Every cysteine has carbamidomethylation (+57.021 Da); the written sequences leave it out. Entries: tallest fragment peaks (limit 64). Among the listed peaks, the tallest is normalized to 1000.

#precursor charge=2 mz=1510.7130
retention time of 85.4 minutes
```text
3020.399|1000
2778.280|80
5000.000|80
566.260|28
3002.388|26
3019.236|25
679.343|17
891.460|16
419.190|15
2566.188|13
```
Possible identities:
* EIPDNINIAESTTNNTDGLDDVIFDER [tentative, 60%]
Precursor neutral mass: 3019.411 Da
Fragment matches: y3 +DER 419.190; y4 +F 566.260; y5 +I 679.343; y23 2566.188; y25 +PD 2778.280; b8-H2O 891.460; parent 3020.399

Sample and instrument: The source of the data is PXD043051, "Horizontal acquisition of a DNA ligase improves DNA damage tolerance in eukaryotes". This sample is of Adineta vaga origin. Sample details: material: whole animal soluble protein extract. Proteins were subjected to digestion with trypsin. Instrument = timsTOF Pro.